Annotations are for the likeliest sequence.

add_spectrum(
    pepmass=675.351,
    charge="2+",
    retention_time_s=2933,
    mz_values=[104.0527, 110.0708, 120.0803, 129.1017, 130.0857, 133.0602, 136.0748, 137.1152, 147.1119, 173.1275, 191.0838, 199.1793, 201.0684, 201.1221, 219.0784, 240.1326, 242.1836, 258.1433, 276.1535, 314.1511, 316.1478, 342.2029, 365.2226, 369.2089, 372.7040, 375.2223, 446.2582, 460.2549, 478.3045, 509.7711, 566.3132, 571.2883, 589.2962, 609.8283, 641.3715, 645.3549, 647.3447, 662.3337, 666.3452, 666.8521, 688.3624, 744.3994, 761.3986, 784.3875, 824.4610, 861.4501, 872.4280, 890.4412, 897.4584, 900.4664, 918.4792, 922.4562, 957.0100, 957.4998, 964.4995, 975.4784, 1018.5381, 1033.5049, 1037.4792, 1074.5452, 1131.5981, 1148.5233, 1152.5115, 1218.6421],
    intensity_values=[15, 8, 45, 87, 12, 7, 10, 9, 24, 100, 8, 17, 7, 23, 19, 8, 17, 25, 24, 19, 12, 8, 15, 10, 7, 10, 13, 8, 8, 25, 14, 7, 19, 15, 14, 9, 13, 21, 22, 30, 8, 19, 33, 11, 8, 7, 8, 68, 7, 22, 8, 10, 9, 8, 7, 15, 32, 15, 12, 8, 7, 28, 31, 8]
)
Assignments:
  104.0527 imm(M)
  129.1017 y1-H2O
  130.0857 y1-NH3
  147.1119 y1
  173.1275 internal SL-CO
  191.0838 a2
  201.0684 b2-H2O
  201.1221 internal SL
  219.0784 b2
  242.1836 internal LK
  258.1433 y2-H2O
  276.1535 y2
  314.1511 b3-H2O
  316.1478 internal EVS
  375.2223 y3
  446.2582 y4
  460.2549 b4
  509.7711 y9 2+
  566.3132 y10 2+
  571.2883 b5-H2O
  589.2962 b5
  609.8283 y11 2+
  662.3337 y6
  666.3452 precursor-H2O 2+
  666.8521 precursor-H2O 2+ M+1
  688.3624 b6
  761.3986 y7
  872.4280 y8-H2O
  890.4412 y8
  975.4784 b9
  1018.5381 y9
  1074.5452 b10
  1218.6421 y11
Ranked matches:
1. MSLKEVSEAVEK | 99%
Mods: none; Theoretical neutral mass: 1348.6908 Da; Matched intensity: 65%

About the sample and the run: Origin (species): Homo sapiens. Protease: trypsin. Spectra were acquired by HCD fragmentation.